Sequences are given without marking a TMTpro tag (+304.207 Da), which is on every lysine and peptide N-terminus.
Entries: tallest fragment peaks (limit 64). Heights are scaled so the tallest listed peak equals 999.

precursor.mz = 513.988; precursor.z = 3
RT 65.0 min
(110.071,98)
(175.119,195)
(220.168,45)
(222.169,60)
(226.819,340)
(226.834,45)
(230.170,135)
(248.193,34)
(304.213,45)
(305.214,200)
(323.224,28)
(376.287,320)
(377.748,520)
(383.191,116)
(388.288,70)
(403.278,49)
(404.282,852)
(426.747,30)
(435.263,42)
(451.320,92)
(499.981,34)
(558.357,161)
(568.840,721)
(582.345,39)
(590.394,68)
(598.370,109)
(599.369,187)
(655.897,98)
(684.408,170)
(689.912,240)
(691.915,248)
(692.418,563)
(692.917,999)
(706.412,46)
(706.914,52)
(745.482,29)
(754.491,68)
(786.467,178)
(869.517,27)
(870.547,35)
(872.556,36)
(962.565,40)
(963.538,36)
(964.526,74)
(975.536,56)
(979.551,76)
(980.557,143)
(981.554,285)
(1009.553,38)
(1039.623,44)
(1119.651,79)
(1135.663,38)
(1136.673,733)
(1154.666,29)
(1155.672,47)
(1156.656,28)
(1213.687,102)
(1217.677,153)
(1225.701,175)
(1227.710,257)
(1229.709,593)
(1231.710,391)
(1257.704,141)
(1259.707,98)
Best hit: VPGLDFKR - secure
Mods: only the fixed ones | Chemical formula: C59[13C]14H120N14[15N]4O17 | Theoretical neutral mass: 1538.9430 Da | Matched intensity: 40%
Fragment ions: 175.119 is y1; 304.213 is y2++; 305.214 is cleaved tag; 376.287 is a1; 377.748 is y3++; 383.191 is internal-PGLD; 404.282 is b1; 426.747 is y4-NH3++; 435.263 is y4++; 558.357 is b3; 568.840 is y7++; 590.394 is y2-NH3; 754.491 is y3; 786.467 is b5; 869.517 is y4; 962.565 is internal-PGLDFK; 1039.623 is y6; 1119.651 is y7-NH3; 1136.673 is y7

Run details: The peptides come from proteins digested with trypsin. MS/MS acquired on Orbitrap Fusion Lumos.